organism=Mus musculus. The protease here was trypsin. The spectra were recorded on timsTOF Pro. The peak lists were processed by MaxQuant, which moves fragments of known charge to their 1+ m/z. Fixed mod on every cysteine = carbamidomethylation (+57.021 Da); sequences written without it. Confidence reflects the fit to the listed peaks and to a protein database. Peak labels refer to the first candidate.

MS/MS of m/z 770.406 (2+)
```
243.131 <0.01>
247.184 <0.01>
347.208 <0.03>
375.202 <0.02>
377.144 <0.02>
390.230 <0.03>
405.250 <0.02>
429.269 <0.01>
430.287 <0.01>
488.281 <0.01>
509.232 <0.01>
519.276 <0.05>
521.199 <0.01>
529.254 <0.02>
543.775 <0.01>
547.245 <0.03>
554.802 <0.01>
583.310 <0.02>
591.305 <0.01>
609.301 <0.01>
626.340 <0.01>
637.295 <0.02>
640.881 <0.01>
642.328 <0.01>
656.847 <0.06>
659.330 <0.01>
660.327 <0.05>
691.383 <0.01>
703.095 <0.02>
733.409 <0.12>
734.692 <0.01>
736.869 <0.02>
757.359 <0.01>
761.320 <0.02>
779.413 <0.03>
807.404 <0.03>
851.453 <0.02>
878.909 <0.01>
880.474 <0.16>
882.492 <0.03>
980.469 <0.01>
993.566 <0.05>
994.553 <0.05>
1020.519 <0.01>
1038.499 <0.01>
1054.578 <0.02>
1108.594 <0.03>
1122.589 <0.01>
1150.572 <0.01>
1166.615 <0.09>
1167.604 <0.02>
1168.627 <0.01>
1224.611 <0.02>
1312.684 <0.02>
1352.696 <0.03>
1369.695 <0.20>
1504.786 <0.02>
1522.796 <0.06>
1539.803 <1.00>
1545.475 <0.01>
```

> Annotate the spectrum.
a4+ (347.208); b4+ (375.202); internal GFGD (377.144); y4+ (390.230); y8-H2O++ (488.281); y5+ (519.276); b6+ (547.245); y9++ (554.802); y10++ (583.310); b7-H2O+ (642.328); y11++ (656.847); b7+ (660.327); y6+ (733.409); a8+ (779.413); b8+ (807.404); y7+ (880.474); y8+ (993.566); y9+ (1108.594); a10+ (1122.589); b10+ (1150.572); y11+ (1312.684); y12-NH3+ (1352.696); y12+ (1369.695); parent+ (1539.803)

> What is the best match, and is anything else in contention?
GIGFGDIFK[hydroxyisobutyryl]EGSVK [probable]

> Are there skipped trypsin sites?
No, none.

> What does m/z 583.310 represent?
m/z: 583.310 | Ion: y10++ | Description: the last 10 residues (GDIFKEGSVK), charge 2+

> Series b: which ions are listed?
b4, b6, b7, b8 and b10.